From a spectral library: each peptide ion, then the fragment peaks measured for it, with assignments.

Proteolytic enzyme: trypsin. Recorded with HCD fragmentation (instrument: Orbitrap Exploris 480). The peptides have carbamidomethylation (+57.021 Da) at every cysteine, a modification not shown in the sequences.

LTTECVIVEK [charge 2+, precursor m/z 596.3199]
110.07 <263>, 120.06 <48>, 120.08 <339>, 125.11 <59>, 129.07 <46>,
129.10 <1000> y1-H2O+, 130.05 <62>, 130.09 <234> y1-NH3+, 133.04 <102> immonium C(cam), 136.07 <502>,
141.06 <53>, 141.10 <53>, 142.12 <196>, 143.12 <149>, 147.08 <78>,
147.11 <391> y1+, 152.11 <88>, 155.08 <41>, 157.10 <72>, 157.13 <94>,
158.09 <62>, 159.08 <70>, 159.09 <58>, 167.08 <45>, 169.10 <43>,
169.13 <116>, 171.11 <81>, 173.09 <67>, 173.13 <96>, 175.12 <123>,
183.11 <78>, 185.09 <113>, 185.13 <53>, 185.16 <54>, 186.12 <115>,
187.07 <40>, 187.11 <87>, 187.14 <466> a2+, 197.13 <177> b2-H2O+, 200.14 <61>,
201.09 <46>, 201.12 <107>, 203.10 <155>, 209.10 <58>, 213.08 <60>,
213.16 <44>, 214.12 <45>, 215.14 <278> b2+, 216.10 <49>, 218.15 <42>,
223.15 <59>, 226.12 <65>, 229.12 <54>, 231.10 <81>, 235.14 <76>,
240.13 <112>, 244.09 <39>, 249.16 <47>, 251.15 <63>, 254.15 <40>,
258.14 <175> y2-H2O+, 260.10 <70>, 268.13 <60>, 276.15 <168> y2+, 283.14 <48>,
298.17 <75> b3-H2O+, 373.19 <66>, 375.22 <194> y3+, 389.15 <49> int(ECV), 391.12 <70> int(TEC),
399.18 <57>, 488.31 <156> y4+, 490.19 <105> int(TECV), 496.24 <58>, 502.23 <44> int(ECVI),
521.76 <160>, 555.21 <39>, 559.77 <111>, 578.29 <40>, 587.39 <72>,
603.27 <70>, 625.28 <40>, 668.30 <64>, 696.32 <46>, 720.34 <47>,
738.32 <59>, 747.40 <271> y6+, 844.44 <49>, 846.43 <45>, 858.41 <42>,
860.34 <59>, 876.44 <203> y7+, 877.43 <153>, 895.44 <40>, 917.45 <52>,
973.44 <45>, 977.49 <358> y8+, 992.51 <47>, 1078.54 <156> y9+, 1118.52 <63>
Confidence: 99%

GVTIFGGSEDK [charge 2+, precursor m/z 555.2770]
110.07 <300>, 115.09 <46>, 116.07 <41>, 120.08 <433> immonium F, 129.07 <59>,
129.10 <1000> a2+, 130.09 <206> y1-NH3+, 131.08 <53>, 136.08 <805>, 141.07 <40>,
141.10 <54>, 143.08 <73>, 143.12 <119>, 144.08 <71>, 147.11 <435> y1+,
155.08 <48>, 157.10 <204> b2+, 157.13 <200>, 159.08 <51>, 159.09 <45>,
166.06 <82>, 169.06 <41>, 169.13 <63>, 171.11 <46>, 173.09 <44>,
173.13 <131>, 175.12 <245>, 181.11 <90>, 183.11 <57>, 183.15 <51>,
185.09 <53>, 185.13 <92>, 185.16 <80>, 186.09 <85>, 186.12 <57>,
187.14 <405>, 192.08 <120>, 197.13 <77>, 198.09 <44>, 199.18 <85>,
200.14 <86>, 201.12 <243>, 204.13 <50>, 207.11 <43>, 209.10 <540>,
211.14 <57>, 213.12 <40>, 213.16 <58>, 215.14 <142>, 216.10 <108>,
218.15 <53>, 226.12 <57>, 227.18 <64>, 228.13 <75>, 229.12 <112>,
233.16 <43>, 235.14 <43>, 240.13 <241> b3-H2O+, 244.16 <126>, 246.18 <93>,
249.16 <113>, 258.14 <204> b3+, 260.20 <53>, 262.14 <87>, 272.17 <41>,
277.15 <39>, 292.13 <64>, 294.18 <44>, 308.17 <94>, 311.17 <54>,
325.22 <71>, 329.18 <85>, 345.25 <44>, 353.22 <50> b4-H2O+, 373.17 <40> y3-H2O+,
478.21 <51> y4+, 491.25 <40>, 519.78 <52>, 531.28 <42>, 535.23 <70> y5+,
557.25 <73>, 592.25 <251> y6+, 593.24 <47>, 630.38 <53>, 657.33 <46>,
710.36 <44>, 739.32 <494> y7+, 765.35 <100>, 780.43 <49>, 802.43 <134>,
852.40 <107> y8+, 864.42 <56>, 880.44 <98>, 899.43 <49>, 901.50 <164>,
902.49 <65>, 922.51 <64>, 924.46 <50>, 953.45 <118> y9+, 997.49 <42>
Confidence: 99%

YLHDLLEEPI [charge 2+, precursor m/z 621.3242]
110.07 <169> immonium H, 115.09 <130>, 120.08 <449>, 127.09 <31>, 129.06 <106>,
129.10 <279>, 130.09 <61>, 132.10 <146> y1+, 133.04 <32>, 136.07 <442> immonium Y,
143.08 <93>, 143.12 <99>, 147.11 <146>, 155.12 <52>, 157.13 <69>,
159.08 <44>, 159.09 <68>, 169.10 <40>, 171.11 <59>, 173.05 <38>,
173.09 <35>, 173.13 <32>, 175.12 <199>, 181.10 <48>, 183.11 <36>,
183.15 <92>, 185.13 <47>, 185.16 <91>, 187.14 <45>, 197.13 <55>,
199.18 <80>, 200.10 <57>, 200.14 <44>, 201.09 <40>, 201.12 <101>,
203.12 <44>, 207.11 <47>, 209.09 <53>, 211.14 <30> y2-H2O+, 213.09 <29>,
215.14 <70>, 217.08 <41>, 218.06 <29>, 219.11 <71>, 227.10 <39>,
227.17 <66>, 228.13 <34>, 229.12 <49>, 229.15 <1000> y2+, 230.08 <39>,
230.11 <61>, 235.11 <45>, 240.13 <61>, 242.15 <31>, 243.13 <50>,
244.09 <59>, 244.16 <31>, 247.11 <35>, 249.16 <36> a2+, 253.09 <112>,
258.11 <74>, 271.18 <33>, 286.14 <34>, 288.20 <43>, 292.13 <36>,
317.22 <29>, 331.14 <30>, 332.11 <55>, 343.20 <30>, 366.18 <83> int(LHD),
371.19 <31>, 414.21 <80> b3+, 479.26 <50> int(LHDL), 529.24 <165> b4+, 561.31 <35>,
563.06 <64>, 608.30 <40>, 614.33 <44> a5+, 618.34 <210>, 629.39 <44>,
642.32 <144> b5+, 666.35 <44>, 670.38 <61>, 678.39 <35>, 700.38 <38>,
727.40 <30> a6+, 737.35 <44>, 755.40 <102> b6+, 769.43 <43>, 770.44 <55>,
786.44 <40>, 795.39 <42>, 841.47 <40>, 884.44 <121> b7+, 900.41 <36>,
957.43 <34>, 1013.49 <104> b8+, 1059.55 <33>, 1127.55 <33>, 1247.62 <47>
Confidence: 99%

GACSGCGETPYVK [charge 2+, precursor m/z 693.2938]
110.07 <209>, 116.02 <46>, 120.08 <84>, 122.08 <57>, 129.07 <246> b2+,
129.10 <338> y1-H2O+, 130.09 <168> y1-NH3+, 133.04 <1000> immonium C(cam), 136.08 <152> immonium Y, 141.06 <42>,
143.12 <176>, 146.09 <99>, 147.08 <59>, 147.11 <355> y1+, 157.06 <136>,
158.09 <43>, 169.13 <49>, 171.08 <64>, 171.11 <400>, 175.12 <134>,
185.16 <140>, 186.09 <79>, 186.12 <44>, 197.13 <50>, 198.09 <115>,
199.11 <72>, 204.13 <60>, 213.16 <77>, 215.14 <69>, 216.10 <45>,
218.15 <48>, 220.07 <90>, 225.16 <80>, 227.10 <76>, 228.13 <92>,
233.13 <48>, 240.10 <41>, 244.09 <66>, 246.18 <197> y2+, 248.07 <95>,
257.16 <58>, 261.13 <90>, 267.11 <66>, 270.18 <333>, 279.13 <80>,
280.14 <81>, 284.13 <48>, 285.12 <115>, 285.15 <63>, 287.08 <58> int(CSG-H2O),
289.10 <287> b3+, 305.09 <85> int(CSG), 305.18 <81>, 322.12 <54>, 350.13 <41>,
355.16 <81>, 360.19 <103> int(PYV), 376.22 <49>, 383.20 <59>, 409.24 <48> y3+,
433.15 <46> b5+, 447.25 <44>, 461.23 <48> int(TPYV), 506.30 <668> y4+, 520.72 <41>,
521.23 <42>, 556.76 <41>, 561.29 <52>, 570.26 <59>, 589.33 <45> y5-H2O+,
607.35 <174> y5+, 608.34 <51>, 632.33 <56>, 640.30 <49>, 643.29 <102>,
675.32 <73>, 676.31 <62>, 710.26 <47>, 736.38 <70> y6+, 793.40 <364> y7+,
803.40 <122>, 890.44 <158>, 931.41 <51>, 953.44 <223> y8+, 975.41 <46>,
987.45 <82>, 994.42 <95>, 1004.47 <302>, 1005.46 <93>, 1010.46 <438> y9+,
1012.44 <56>, 1079.47 <53>, 1088.48 <48>, 1097.49 <488> y10+, 1100.52 <42>,
1117.56 <137>, 1188.51 <41>, 1189.53 <42>, 1216.61 <50>, 1257.51 <49> y11+
Confidence: 99%

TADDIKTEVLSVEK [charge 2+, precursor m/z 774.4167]
110.07 <161>, 120.08 <234>, 129.10 <1000> y1-H2O+, 130.09 <242> y1-NH3+, 133.04 <95>,
136.07 <598>, 143.12 <130>, 145.10 <321> a2+, 147.08 <126>, 147.11 <550> y1+,
150.06 <75>, 159.11 <99>, 171.11 <123>, 173.09 <412> b2+, 175.12 <189>,
185.13 <114>, 186.09 <143>, 186.12 <145>, 187.07 <90>, 187.11 <153>,
187.14 <96>, 197.13 <112>, 201.12 <202>, 213.09 <130>, 214.12 <76>,
215.14 <138>, 218.15 <81>, 221.13 <84>, 228.13 <119>, 229.12 <147>,
231.10 <136>, 240.13 <150>, 241.08 <164>, 243.13 <83>, 244.09 <126>,
249.16 <76>, 258.11 <103>, 258.14 <333> y2-H2O+, 259.09 <96>, 276.15 <330> y2+,
277.15 <88>, 286.12 <87>, 288.12 <142> b3+, 292.13 <94>, 299.13 <170>,
299.18 <126>, 302.10 <164> int(ADD), 327.13 <113>, 344.14 <89> int(DDI), 358.16 <75>,
369.13 <79>, 375.22 <77> y3+, 385.19 <164>, 387.19 <85>, 403.14 <479> b4+,
415.19 <75>, 417.17 <100>, 430.21 <79>, 445.19 <86>, 448.22 <77>,
462.25 <249>, 488.23 <269> a5+, 498.27 <115>, 512.20 <105>, 516.23 <413> b5+,
544.22 <127>, 549.27 <261>, 571.35 <80>, 575.34 <102> y5+, 597.30 <81>,
601.32 <89>, 619.27 <88>, 629.31 <113>, 637.31 <76>, 643.29 <81>,
644.33 <152>, 658.37 <74>, 662.35 <201>, 688.37 <153> y12++, 690.31 <118>,
756.38 <98>, 757.46 <85>, 761.42 <97>, 765.40 <109> precursor-H2O++, 803.43 <144>,
862.47 <175>, 874.42 <150> b8+, 886.48 <90> y8-H2O+, 904.49 <427> y8+, 905.48 <197>,
973.48 <143> b9+, 1003.47 <117>, 1032.59 <378> y9+, 1048.53 <169>, 1086.56 <85> b10+,
1145.68 <101> y10+, 1155.58 <89> b11-H2O+, 1163.55 <209>, 1173.59 <94> b11+, 1375.72 <86> y12+
Confidence: 99%